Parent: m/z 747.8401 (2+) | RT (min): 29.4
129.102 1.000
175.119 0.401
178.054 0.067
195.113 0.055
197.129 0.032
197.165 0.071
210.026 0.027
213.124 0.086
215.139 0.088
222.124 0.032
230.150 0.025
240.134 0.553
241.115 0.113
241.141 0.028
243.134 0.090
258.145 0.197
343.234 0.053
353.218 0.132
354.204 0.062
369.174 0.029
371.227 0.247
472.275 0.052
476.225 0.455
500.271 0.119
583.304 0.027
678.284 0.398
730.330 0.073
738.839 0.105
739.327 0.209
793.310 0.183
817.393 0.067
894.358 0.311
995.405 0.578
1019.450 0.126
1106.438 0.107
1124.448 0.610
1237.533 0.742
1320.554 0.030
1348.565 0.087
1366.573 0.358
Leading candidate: KEIETTDSDWDR - 99%
Theoretical neutral mass: 1493.6634 Da; Explained intensity: 81%; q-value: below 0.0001; Protein match: Chaperonin GroEL (groEL, A0A9R0U687); Protein's organism: Amycolatopsis mediterranei
What each peak is: 175.12 is y1+, 215.14 is int. EI-CO, 230.15 is a2+, 240.13 is b2-H2O+, 241.12 is b2-NH3+, 243.13 is int. EI, 258.15 is b2+, 343.23 is a3+, 353.22 is b3-H2O+, 354.20 is b3-NH3+, 371.23 is b3+, 472.28 is a4+, 476.23 is y3+, 500.27 is b4+, 583.30 is b5-H2O+, 678.28 is y5+, 738.84 is parent-H2O++, 739.33 is parent-NH3++, 793.31 is y6+, 817.39 is b7+, 894.36 is y7+, 995.41 is y8+, 1019.45 is b9+, 1106.44 is y9-H2O+, 1124.45 is y9+, 1237.53 is y10+, 1320.55 is b11+, 1348.57 is y11-H2O+, 1366.57 is y11+

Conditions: Sample origin: Amycolatopsis mediterranei S699. Experimental condition: material: cells. Peptides were produced with trypsin as the protease. The instrument in this experiment was Q Exactive.